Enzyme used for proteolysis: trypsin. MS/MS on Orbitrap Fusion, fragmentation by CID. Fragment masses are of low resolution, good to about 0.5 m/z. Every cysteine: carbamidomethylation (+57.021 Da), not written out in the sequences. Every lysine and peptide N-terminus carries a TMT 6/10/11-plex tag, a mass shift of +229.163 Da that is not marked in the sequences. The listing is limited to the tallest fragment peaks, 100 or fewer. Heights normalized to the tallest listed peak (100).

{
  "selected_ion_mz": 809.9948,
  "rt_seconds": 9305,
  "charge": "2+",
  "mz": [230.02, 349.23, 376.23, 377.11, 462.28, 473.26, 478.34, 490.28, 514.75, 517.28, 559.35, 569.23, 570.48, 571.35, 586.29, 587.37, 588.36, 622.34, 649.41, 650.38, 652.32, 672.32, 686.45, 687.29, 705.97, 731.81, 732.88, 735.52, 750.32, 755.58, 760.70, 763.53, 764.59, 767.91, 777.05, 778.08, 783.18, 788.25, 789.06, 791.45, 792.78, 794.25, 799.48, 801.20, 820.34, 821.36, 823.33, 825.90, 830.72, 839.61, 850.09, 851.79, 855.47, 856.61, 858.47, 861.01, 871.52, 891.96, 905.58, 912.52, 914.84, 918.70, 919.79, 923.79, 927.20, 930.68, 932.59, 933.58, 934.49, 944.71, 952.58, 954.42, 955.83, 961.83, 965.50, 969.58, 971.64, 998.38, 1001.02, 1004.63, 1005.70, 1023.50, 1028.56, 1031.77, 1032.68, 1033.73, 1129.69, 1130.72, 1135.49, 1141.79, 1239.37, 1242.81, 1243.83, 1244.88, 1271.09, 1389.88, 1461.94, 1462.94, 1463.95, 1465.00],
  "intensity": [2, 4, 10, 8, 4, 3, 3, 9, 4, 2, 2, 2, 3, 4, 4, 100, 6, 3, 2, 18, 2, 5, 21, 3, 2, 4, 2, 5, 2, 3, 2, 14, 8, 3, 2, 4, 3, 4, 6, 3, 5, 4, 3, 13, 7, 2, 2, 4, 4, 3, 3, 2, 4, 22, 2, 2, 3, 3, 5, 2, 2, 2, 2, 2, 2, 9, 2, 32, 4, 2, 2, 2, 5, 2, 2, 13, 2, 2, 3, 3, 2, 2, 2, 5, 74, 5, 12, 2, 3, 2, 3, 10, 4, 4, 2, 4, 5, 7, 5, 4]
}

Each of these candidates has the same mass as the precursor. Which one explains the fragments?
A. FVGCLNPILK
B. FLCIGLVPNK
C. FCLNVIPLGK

Option: B; peptide: FLCIGLVPNK. b and y ions that find a matching peak: 6 for A, 16 for B and 9 for C.

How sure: confident
Ions assigned:
376.23	y1
587.37	y3
686.45	y4
799.48	y5
856.61	y6
969.58	y7
1242.81	y9
650.38	b3
763.53	b4
933.58	b6
1032.68	b7
473.26	y2-NH3
839.61	y6-NH3
349.23	a1
462.28	a2
622.34	a3
735.52	a4
905.58	a6
1004.63	a7
490.28	y2 or b2
1129.69	y8 or b8
801.20	parent-H2O(2+)
588.36	y3 M+1
687.29	y4 M+1
764.59	b4 M+1
934.49	b6 M+1
1033.73	b7 M+1